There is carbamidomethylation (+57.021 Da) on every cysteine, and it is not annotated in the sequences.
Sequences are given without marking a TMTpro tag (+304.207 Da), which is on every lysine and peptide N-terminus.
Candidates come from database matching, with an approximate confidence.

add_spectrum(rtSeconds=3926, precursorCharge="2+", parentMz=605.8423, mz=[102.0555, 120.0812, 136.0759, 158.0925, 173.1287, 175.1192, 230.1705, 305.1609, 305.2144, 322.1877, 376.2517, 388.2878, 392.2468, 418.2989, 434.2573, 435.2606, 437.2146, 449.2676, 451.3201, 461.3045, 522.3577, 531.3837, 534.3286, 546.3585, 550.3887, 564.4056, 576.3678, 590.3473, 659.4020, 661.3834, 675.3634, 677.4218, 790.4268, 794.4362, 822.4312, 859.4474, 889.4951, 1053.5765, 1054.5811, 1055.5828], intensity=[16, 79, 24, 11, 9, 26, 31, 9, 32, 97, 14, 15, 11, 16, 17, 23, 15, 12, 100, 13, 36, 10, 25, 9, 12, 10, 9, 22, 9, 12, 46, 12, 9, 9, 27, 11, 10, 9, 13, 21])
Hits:
1. ALGLDDFR (very high, 98%)
Modified residues: only the fixed ones
Formula: C48[13C]7H88N12[15N]2O16
Share of listed intensity explained: 34%
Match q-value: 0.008
Precursor neutral mass: 1209.670 Da
Annotation:
y1	175.1192
y2	322.1877
y3	437.2146
b1	376.2517
b3	546.3585
b6	889.4951
y1-NH3	158.0925
y2-NH3	305.1609
F immonium	120.0812
whole tag	305.2144

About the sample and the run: Species: Arabidopsis thaliana. Experimental condition: material: seedlings; medium: MS solid medium. Protein digestion was performed with trypsin. Instrument: Q Exactive HF, HCD.